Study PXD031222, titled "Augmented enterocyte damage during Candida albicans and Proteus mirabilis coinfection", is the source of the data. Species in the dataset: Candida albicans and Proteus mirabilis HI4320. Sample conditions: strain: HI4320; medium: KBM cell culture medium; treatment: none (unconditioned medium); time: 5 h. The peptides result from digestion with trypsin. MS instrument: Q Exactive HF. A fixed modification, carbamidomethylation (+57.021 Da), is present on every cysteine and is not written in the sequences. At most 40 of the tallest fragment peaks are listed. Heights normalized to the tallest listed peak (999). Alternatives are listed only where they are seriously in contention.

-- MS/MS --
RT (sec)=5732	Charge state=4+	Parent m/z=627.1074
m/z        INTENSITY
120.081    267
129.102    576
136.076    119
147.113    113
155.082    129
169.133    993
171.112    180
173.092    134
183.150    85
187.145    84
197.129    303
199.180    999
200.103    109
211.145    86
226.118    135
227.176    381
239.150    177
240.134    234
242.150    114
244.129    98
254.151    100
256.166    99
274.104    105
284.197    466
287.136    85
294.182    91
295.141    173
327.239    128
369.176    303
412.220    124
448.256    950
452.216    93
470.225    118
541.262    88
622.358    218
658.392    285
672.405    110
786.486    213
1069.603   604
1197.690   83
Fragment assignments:
y_1 147.113
y_2 294.182
y_4 448.256
y_6 658.392
y_7 786.486
y_10 1069.603
y_11 1197.690
b_2 227.176
b_3 284.197
y_1-H2O 129.102
a_2 199.180
internal-PG 155.082
internal-PV-CO 169.133
internal-LG 171.112
internal-TA 173.092
internal-PL-CO 183.150
internal-PV 197.129
internal-AQ 200.103
internal-PL 211.145
internal-GAP 226.118
internal-LGA 242.150
internal-DK 244.129
internal-PVG 254.151
internal-GDT 274.104
internal-PVGD 369.176
internal-KPAD 412.220
internal-PVGDT 470.225
internal-PADKPL 622.358
imm. F 120.081
Shortlist:
#1 ILGAPVGDTLTAAQKPADKPLPGFK	strong
Calculated monoisotopic mass: 2504.4003 Da | Share of listed intensity explained: 86% | Backbone bonds with an ion: 9 of 24 | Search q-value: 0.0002 | Protein match: Elongation factor 4 (lepA, B4F049) | Location: 265-289 | Protein's organism: Proteus mirabilis | Order not fixed by the main ion series: A4-Q14, P16-D18, P20-L21, P22-G23